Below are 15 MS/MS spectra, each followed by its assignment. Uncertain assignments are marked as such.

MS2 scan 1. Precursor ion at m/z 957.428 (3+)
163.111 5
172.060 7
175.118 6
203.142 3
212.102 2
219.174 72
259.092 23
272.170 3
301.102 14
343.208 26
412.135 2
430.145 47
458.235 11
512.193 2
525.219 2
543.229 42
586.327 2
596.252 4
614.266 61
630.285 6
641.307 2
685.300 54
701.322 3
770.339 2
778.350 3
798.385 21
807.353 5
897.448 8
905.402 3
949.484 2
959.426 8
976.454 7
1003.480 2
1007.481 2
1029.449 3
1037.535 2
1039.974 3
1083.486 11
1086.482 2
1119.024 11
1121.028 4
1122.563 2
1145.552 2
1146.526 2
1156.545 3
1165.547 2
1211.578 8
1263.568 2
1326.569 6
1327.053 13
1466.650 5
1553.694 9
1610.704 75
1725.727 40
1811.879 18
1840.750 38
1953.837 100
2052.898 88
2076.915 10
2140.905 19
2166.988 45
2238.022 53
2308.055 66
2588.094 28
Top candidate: MDDDIAALVVDNGSGMC[+57.0215]KAGFAGDDAPR as its M+2 isotope, probability 85%
Calculated mass: 2867.2524 Da | Source protein: Actin, cytoplasmic 1 (ACTB, P60709) | Observed mass: 2869.262 Da (M+2 peak)
Fragment matches: 175.118 [y1]; 272.170 [y2]; 343.208 [y3]; 458.235 [y4]; 630.285 [y6]; 701.322 [y7]; 905.402 [y9]; 976.454 [y10]; 770.339 [y15++]; 959.426 [y10-NH3]

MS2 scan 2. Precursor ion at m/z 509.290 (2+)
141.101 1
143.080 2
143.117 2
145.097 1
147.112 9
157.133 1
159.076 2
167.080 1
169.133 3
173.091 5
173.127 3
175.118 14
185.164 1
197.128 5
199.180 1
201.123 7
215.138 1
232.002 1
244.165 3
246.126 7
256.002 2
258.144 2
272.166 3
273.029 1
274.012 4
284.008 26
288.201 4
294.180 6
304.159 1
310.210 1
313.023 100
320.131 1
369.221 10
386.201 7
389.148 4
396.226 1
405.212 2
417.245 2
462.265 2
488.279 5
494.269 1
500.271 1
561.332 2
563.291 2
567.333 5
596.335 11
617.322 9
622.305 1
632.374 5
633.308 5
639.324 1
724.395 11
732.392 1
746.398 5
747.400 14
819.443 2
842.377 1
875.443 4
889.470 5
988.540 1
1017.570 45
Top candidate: K[+14.0157]ENPLQFK, probability 75%; or KE[+14.0157]NPLQFK, probability 10%
Same sequence; the site is what is uncertain.
Observed mass: 1016.565 Da
Fragment matches (best match): 147.112 [y1]; 294.180 [y2]; 632.374 [y5]; 386.201 [b3]; 596.335 [b5]; 724.395 [b6]; 405.212 [y3-NH3]; 244.165 [a2]; 1017.570 [prec]

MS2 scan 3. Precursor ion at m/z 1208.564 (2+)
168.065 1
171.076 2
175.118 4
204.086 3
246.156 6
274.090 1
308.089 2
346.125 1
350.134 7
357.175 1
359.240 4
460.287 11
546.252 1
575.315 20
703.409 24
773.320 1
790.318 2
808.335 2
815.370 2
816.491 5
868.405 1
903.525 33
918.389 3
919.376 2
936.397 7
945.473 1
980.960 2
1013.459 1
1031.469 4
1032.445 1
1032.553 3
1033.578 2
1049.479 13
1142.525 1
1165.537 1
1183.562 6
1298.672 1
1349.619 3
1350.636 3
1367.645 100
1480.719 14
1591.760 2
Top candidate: YADLTEDQLPSC[+47.9847]ESLKDTIAR, probability 90%
Calculated mass: 2415.1111 Da | Source protein: Phosphoglycerate mutase 1 (PGAM1, P18669) | Observed mass: 2415.113 Da
Fragment matches: 175.118 [y1]; 246.156 [y2]; 359.240 [y3]; 460.287 [y4]; 575.315 [y5]; 703.409 [y6]; 816.491 [y7]; 903.525 [y8]; 1183.562 [y10]; 1367.645 [y12]; 1480.719 [y13]; 350.134 [b3]; 808.335 [b7]; 936.397 [b8]; 1049.479 [b9]; 1591.760 [y14-NH3]; 546.252 [b5-H2O]; 790.318 [b7-H2O]; 918.389 [b8-H2O]; 1031.469 [b9-H2O]; 1032.445 [b9-NH3]; 346.125 [internal-TED]; 357.175 [internal-DQL]

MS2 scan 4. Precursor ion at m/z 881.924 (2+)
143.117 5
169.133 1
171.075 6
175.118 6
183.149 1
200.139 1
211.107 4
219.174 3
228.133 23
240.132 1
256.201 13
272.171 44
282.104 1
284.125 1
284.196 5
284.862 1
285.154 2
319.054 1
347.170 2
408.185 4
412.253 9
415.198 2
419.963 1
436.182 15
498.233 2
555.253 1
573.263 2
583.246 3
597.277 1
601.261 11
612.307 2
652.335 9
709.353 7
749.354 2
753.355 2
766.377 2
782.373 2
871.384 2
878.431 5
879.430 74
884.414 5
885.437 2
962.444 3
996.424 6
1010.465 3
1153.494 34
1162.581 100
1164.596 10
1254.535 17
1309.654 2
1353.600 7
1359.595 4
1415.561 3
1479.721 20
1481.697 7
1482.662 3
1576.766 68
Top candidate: EGPP[+15.9949]GFP[+15.9949]GLP[+15.9949]GPP[+15.9949]GPP[+15.9949]GR, probability 60%; or EGPP[+15.9949]GFP[+15.9949]GLP[+15.9949]GPPGP[+15.9949]P[+15.9949]GR, probability 5%
Same sequence; the site is what is uncertain.
Observed mass: 1761.833 Da
Fragment matches (best match): 175.118 [y1]; 612.307 [y6]; 709.353 [y7]; 766.377 [y8]; 879.430 [y9]; 1162.581 [y12]; 1309.654 [y13]; 1479.721 [y15]; 1576.766 [y16]; 284.125 [b3]; 601.261 [b6]; 884.414 [b9]; 749.354 [y8-NH3]; 436.182 [b5-H2O]; 583.246 [b6-H2O]; 573.263 [a6]; 171.075 [internal-P[+15.9949]G]; 211.107 [internal-PP[+15.9949]]; 415.198 [internal-PP[+15.9949]GF]

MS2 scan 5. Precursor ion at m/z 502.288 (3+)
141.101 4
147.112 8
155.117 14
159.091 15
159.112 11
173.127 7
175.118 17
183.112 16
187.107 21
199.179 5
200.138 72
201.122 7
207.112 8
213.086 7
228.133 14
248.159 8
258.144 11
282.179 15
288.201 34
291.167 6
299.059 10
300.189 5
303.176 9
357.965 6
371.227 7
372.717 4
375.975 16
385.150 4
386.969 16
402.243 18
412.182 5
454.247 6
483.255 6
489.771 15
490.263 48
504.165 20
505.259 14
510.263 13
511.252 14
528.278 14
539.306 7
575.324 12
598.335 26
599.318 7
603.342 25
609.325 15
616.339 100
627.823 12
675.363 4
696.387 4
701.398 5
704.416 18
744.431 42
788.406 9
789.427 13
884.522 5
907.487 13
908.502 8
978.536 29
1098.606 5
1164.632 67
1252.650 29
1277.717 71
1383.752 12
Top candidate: NLLSVAYKN[+0.9840]VVGAR, probability 95%
Calculated mass: 1503.8409 Da | Observed mass: 1503.842 Da
Fragment matches: 175.118 [y1]; 303.176 [y3]; 402.243 [y4]; 616.339 [y6]; 744.431 [y7]; 372.717 [y7++]; 907.487 [y8]; 454.247 [y8++]; 978.536 [y9]; 489.771 [y9++]; 539.306 [y10++]; 1164.632 [y11]; 1277.717 [y12]; 228.133 [b2]; 599.318 [y6-NH3]; 200.138 [a2]; 159.112 [internal-SV-CO]; 173.127 [internal-LS-CO]; 183.112 [internal-LS-H2O]; 187.107 [internal-SV]; 201.122 [internal-LS]; 258.144 [internal-SVA]; 282.179 [internal-LSV-H2O]; 300.189 [internal-LSV]; 371.227 [internal-LSVA]

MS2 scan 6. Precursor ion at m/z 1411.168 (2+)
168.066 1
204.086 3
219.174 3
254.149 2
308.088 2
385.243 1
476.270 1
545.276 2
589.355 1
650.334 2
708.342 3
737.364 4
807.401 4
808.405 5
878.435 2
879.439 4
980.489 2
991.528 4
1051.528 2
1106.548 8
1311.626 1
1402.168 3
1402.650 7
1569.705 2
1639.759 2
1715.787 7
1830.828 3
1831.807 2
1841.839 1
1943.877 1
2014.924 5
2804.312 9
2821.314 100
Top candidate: EK[+14.0157]LC[+57.0215]YVALDFEQEMATAASSSSLEK, probability 70%; or E[+14.0157]KLC[+57.0215]YVALDFEQEMATAASSSSLEK, probability 20%
Same sequence; the site is what is uncertain.
Observed mass: 2820.321 Da
Fragment matches (best match): 476.270 [y4]; 650.334 [y6]; 737.364 [y7]; 808.405 [y8]; 879.439 [y9]; 980.489 [y10]; 1051.528 [y11]; 1311.626 [y13]; 1715.787 [y16]; 1830.828 [y17]; 1943.877 [y18]; 2014.924 [y19]; 385.243 [b3]; 545.276 [b4]; 708.342 [b5]; 807.401 [b6]; 878.435 [b7]; 991.528 [b8]; 1106.548 [b9]; 1639.759 [b13]; 1841.839 [b15]; 254.149 [b2-H2O]; 1402.168 [prec-H2O++]; 1402.650 [prec-NH3++]; 2821.314 [prec]

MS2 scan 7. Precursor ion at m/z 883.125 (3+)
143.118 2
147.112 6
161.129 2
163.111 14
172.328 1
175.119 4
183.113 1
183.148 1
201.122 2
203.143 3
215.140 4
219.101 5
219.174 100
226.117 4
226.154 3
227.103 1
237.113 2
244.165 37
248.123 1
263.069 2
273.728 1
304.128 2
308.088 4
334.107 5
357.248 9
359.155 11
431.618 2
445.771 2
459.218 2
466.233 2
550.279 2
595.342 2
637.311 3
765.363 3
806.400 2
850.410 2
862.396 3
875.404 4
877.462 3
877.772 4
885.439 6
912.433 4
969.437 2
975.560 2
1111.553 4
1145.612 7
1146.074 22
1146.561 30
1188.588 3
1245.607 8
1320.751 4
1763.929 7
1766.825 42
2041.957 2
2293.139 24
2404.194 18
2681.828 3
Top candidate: KDDPVTNLNNAFEVAEK[+14.0157]YLDIPK, probability 30%; or KDDPVTNLNNAFEVAEKYLD[+14.0157]IPK, probability 10%
Same sequence; the site is what is uncertain.
Observed mass: 2646.353 Da
Fragment matches (best match): 147.112 [y1]; 244.165 [y2]; 357.248 [y3]; 445.771 [y7++]; 595.342 [y10++]; 359.155 [b3]; 2404.194 [b21]; 226.154 [y2-H2O]; 226.117 [b2-H2O]; 227.103 [b2-NH3]

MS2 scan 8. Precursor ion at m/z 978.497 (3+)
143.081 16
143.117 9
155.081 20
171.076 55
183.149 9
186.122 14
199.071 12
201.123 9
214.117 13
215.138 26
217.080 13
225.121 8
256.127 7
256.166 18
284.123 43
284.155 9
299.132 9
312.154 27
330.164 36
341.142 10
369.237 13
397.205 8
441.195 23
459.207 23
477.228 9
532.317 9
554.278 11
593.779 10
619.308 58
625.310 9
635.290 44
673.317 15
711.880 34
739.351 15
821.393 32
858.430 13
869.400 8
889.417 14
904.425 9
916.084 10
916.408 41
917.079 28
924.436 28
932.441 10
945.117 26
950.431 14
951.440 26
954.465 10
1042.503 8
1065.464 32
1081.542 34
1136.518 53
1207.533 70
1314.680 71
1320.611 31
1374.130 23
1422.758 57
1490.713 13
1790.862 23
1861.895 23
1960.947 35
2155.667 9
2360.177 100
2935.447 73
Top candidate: ELSEIAQSIVAN[+0.9840]GKGILAADESVGTMGNR as its M+2 isotope, probability 90%
Calculated mass: 2930.4655 Da | Source protein: Fructose-bisphosphate aldolase B (ALDOB, P05062) | Observed mass: 2932.469 Da (M+2 peak)
Fragment matches: 477.228 [y4]; 635.290 [y6]; 821.393 [y8]; 950.431 [y9]; 1065.464 [y10]; 1207.533 [y12]; 1320.611 [y13]; 1490.713 [y15]; 1790.862 [y18]; 1861.895 [y19]; 1960.947 [y20]; 2360.177 [y24]; 330.164 [b3]; 459.207 [b4]; 858.430 [b8]; 225.121 [b2-H2O]; 312.154 [b3-H2O]; 441.195 [b4-H2O]; 554.278 [b5-H2O]; 625.310 [b6-H2O]; 954.465 [b9-NH3]; 215.138 [a2]; 143.081 [internal-AA]; 186.122 [internal-GK]; 199.071 [internal-SE-H2O]; 201.123 [internal-LS]; 217.080 [internal-SE]; 256.166 [internal-LAA]; 951.440 [y9 13C]

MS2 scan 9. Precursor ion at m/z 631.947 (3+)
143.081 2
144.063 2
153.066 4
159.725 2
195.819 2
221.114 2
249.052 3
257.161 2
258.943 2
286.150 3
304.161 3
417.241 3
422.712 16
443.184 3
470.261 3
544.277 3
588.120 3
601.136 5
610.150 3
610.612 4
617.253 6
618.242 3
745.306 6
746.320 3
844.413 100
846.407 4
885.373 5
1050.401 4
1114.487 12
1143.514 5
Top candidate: ERN[+0.9840]TDQASM[+15.9949]PDNTAAQK, probability 85%
Calculated mass: 1892.8170 Da | Observed mass: 1892.819 Da
Fragment matches: 417.241 [y4]; 844.413 [y8]; 422.712 [y8++]; 286.150 [b2]; 617.253 [b5]; 745.306 [b6]; 1050.401 [b9]; 257.161 [y2-H2O]; 885.373 [b8-H2O]; 443.184 [b8-H2O++]; 610.612 [prec-CH4SO+++]; 143.081 [internal-AA]

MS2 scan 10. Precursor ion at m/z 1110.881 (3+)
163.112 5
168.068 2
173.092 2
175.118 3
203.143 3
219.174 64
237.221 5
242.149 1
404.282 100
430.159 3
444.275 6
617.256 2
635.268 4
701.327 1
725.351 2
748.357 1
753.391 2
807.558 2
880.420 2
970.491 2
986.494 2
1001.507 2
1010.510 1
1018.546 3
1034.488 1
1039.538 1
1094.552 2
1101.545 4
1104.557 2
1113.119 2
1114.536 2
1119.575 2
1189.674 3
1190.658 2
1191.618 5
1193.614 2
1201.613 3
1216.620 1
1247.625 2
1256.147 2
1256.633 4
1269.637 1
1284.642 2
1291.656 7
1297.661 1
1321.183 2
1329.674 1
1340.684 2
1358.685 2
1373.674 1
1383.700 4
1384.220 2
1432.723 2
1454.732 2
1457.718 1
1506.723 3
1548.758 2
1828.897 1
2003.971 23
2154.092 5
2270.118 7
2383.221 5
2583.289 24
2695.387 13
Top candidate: TAFDEAIAELDTLN[+0.9840]EESYKDSTLIMQLLR, probability 30%; or TAFDEAIAELDTLNEESYKDSTLIMQLLR as its M+1 isotope, probability 30%; or TAFDEAIAELDTLNEESYKDSTLIMQ[+0.9840]LLR, probability 10%
Observed mass: 3329.621 Da
Fragment matches (best match): 175.118 [y1]; 1189.674 [y10]; 2270.118 [y19]; 2383.221 [y20]; 1256.633 [y21++]; 2583.289 [y22]; 1384.220 [y24++]; 173.092 [b2]; 635.268 [b6]; 748.357 [b7]; 1247.625 [y21-H2O++]; 617.256 [b6-H2O]

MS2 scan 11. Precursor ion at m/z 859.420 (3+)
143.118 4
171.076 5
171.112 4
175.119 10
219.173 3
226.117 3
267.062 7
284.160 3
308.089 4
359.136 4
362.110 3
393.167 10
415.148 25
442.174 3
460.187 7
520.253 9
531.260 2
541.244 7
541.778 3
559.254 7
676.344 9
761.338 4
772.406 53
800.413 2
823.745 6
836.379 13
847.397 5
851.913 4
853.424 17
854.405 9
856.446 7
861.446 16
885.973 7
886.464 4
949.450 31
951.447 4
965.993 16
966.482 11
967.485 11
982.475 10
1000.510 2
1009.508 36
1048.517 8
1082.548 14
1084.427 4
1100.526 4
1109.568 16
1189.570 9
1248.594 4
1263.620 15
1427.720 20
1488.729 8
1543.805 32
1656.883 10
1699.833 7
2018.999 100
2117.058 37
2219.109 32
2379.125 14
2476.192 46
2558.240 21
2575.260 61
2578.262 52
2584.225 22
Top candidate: TPC[+57.0215]TVSC[+57.0215]NIPVVSGK[+14.0157]E[+14.0157]C[+57.0215]EEIIR, probability 10%; or TPC[+57.0215]TVSC[+57.0215]NIPVVSGK[+14.0157]EC[+57.0215]E[+14.0157]EIIR, probability 10%; or TPC[+57.0215]TVSC[+57.0215]NIPVVSGK[+14.0157]EC[+57.0215]EE[+14.0157]IIR, probability 10%
Same sequence; the site is what is uncertain.
Observed mass: 2575.238 Da
Fragment matches (best match): 175.119 [y1]; 1543.805 [y13]; 772.406 [y13++]; 1656.883 [y14]; 885.973 [y15++]; 965.993 [y16++]; 1009.508 [y17++]; 2117.058 [y18]; 1109.568 [y19++]; 1189.570 [y20++]; 359.136 [b3]; 460.187 [b4]; 559.254 [b5]; 1000.510 [y17-H2O++]; 442.174 [b4-H2O]; 541.244 [b5-H2O]; 171.112 [a2]; 531.260 [a5]; 853.424 [prec-H2O+++]; 362.110 [internal-SC[+57.0215]N]

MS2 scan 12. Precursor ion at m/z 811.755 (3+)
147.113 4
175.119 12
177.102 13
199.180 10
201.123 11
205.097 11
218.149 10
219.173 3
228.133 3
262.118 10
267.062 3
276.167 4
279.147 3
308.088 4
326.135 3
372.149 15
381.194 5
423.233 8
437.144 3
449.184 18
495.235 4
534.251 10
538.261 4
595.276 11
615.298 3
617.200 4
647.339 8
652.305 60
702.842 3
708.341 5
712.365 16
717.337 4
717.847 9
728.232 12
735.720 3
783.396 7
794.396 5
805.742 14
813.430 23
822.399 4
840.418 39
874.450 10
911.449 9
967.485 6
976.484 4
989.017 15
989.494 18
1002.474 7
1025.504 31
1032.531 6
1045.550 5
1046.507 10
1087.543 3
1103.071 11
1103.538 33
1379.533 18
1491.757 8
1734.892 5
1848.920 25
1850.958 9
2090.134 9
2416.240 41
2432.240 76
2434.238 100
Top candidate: unassigned
Observed mass: 2432.243 Da

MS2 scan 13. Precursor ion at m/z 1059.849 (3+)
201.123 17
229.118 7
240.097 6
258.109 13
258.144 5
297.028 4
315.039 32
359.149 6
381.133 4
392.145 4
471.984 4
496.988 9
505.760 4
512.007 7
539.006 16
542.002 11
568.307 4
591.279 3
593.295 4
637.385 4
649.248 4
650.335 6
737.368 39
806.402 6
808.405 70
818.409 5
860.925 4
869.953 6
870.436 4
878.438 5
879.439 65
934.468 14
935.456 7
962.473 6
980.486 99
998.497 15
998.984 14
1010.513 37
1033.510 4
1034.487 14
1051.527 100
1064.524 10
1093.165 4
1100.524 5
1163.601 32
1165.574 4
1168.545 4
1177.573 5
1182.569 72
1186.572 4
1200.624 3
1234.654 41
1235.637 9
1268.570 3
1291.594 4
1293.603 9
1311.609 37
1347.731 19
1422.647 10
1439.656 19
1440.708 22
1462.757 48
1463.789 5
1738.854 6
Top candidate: DIK[+14.0157]EKLC[+57.0215]YVALDFEQEMATAASSSSLEK, probability 35%; or DIKEK[+14.0157]LC[+57.0215]YVALDFEQEMATAASSSSLEK, probability 35%; or DIKE[+14.0157]KLC[+57.0215]YVALDFEQEMATAASSSSLEK, probability 10%
Same sequence; the site is what is uncertain.
Observed mass: 3176.525 Da
Fragment matches (best match): 650.335 [y6]; 737.368 [y7]; 808.405 [y8]; 879.439 [y9]; 980.486 [y10]; 1051.527 [y11]; 1182.569 [y12]; 1311.609 [y13]; 1439.656 [y14]; 229.118 [b2]; 1064.524 [b8]; 1163.601 [b9]; 1234.654 [b10]; 1347.731 [b11]; 1462.757 [b12]; 1738.854 [b14]; 869.953 [b14++]; 998.497 [b16++]; 258.144 [y2-H2O]; 962.473 [y10-H2O]; 1033.510 [y11-H2O]; 1034.487 [y11-NH3]; 1293.603 [y13-H2O]; 1422.647 [y14-NH3]; 860.925 [b14-H2O++]; 201.123 [a2]; 240.097 [internal-EQ-H2O]; 258.109 [internal-EQ]; 392.145 [internal-DFE]

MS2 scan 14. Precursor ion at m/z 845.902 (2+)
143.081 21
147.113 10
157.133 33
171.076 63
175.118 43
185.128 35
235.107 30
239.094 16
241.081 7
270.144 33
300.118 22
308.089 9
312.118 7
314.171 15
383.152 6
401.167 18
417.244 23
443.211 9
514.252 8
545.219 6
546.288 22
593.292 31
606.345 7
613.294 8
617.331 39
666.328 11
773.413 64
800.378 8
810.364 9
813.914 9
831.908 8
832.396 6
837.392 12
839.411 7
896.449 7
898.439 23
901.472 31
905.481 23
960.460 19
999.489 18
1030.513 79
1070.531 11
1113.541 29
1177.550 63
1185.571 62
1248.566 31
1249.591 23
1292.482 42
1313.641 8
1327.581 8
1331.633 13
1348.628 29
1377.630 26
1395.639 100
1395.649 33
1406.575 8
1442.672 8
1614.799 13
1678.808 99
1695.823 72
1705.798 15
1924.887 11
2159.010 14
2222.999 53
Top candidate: ALEEAM[+15.9949]EQK[+27.9949]AELER, probability 90%
Calculated mass: 1689.7880 Da | Source protein: Myosin-9 (MYH9, P35579) | Observed mass: 1689.789 Da
Fragment matches: 175.118 [y1]; 417.244 [y3]; 546.288 [y4]; 773.413 [y6]; 901.472 [y7]; 1030.513 [y8]; 1177.550 [y9]; 1377.630 [y11]; 185.128 [b2]; 314.171 [b3]; 443.211 [b4]; 514.252 [b5]; 1442.672 [y12-CH4SO]; 157.133 [a2]; 837.392 [prec-NH3++]

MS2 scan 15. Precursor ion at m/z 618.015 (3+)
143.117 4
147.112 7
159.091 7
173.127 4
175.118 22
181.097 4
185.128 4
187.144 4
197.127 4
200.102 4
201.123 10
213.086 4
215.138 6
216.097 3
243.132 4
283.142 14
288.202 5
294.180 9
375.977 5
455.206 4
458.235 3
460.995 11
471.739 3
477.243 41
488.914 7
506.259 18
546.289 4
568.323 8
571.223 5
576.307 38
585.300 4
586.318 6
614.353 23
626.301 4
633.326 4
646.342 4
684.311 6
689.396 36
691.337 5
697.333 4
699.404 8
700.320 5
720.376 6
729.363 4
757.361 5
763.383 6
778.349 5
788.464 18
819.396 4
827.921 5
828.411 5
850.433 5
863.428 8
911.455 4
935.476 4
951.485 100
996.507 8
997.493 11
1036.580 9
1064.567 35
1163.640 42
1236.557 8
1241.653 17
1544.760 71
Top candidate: unidentified
Observed mass: 1851.023 Da

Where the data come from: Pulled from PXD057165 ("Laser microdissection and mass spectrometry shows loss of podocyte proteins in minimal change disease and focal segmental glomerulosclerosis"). This one is from Homo sapiens. Proteolysis was carried out with trypsin. Run on Q Exactive.